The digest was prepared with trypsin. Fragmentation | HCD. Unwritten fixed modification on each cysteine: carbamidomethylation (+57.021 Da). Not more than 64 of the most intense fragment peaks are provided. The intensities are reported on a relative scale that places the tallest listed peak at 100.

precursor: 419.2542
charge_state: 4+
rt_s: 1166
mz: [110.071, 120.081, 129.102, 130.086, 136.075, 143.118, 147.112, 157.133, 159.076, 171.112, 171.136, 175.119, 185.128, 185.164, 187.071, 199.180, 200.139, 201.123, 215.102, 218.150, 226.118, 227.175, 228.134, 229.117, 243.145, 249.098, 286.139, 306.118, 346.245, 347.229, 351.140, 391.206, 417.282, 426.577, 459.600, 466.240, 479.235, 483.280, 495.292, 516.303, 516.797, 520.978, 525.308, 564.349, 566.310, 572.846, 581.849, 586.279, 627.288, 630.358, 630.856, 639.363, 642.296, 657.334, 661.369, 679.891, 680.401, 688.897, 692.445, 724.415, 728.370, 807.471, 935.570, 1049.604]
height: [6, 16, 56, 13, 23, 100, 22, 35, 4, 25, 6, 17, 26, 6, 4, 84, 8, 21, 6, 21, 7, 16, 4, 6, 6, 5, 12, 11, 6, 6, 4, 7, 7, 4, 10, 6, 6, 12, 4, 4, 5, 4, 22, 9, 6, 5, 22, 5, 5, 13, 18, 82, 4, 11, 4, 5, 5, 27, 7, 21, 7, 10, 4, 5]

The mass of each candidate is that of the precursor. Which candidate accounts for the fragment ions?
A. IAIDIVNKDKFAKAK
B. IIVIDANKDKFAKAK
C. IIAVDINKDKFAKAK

IIAVDINKDKFAKAK, candidate C.

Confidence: 0.99
What each peak is:
147.11 y1+ +K
218.15 y2+ +A
346.25 y3+ +K
417.28 y4+ +A
564.35 y5+ +F
692.45 y6+ +K
807.47 y7+ +D
935.57 y8+ +K
1049.60 y9+ +N
525.31 y9++
581.85 y10++ +I
639.36 y11++ +D
426.58 y11+++
688.90 y12++ +V
459.60 y12+++
724.42 y13++ +A
483.28 y13+++
520.98 y14+++ +I
227.18 b2+ +II
129.10 y1-H2O+
130.09 y1-NH3+
200.14 y2-H2O+
201.12 y2-NH3+
516.30 y9-H2O++
516.80 y9-NH3++
572.85 y10-H2O++
630.36 y11-H2O++
630.86 y11-NH3++
679.89 y12-H2O++
199.18 a2+
143.12 int AV-CO
157.13 int IA-CO
171.11 int AV
185.13 int IA
215.10 int VD
228.13 int IN
229.12 int DI
243.15 int NK
286.14 int AVD
120.08 Imm-F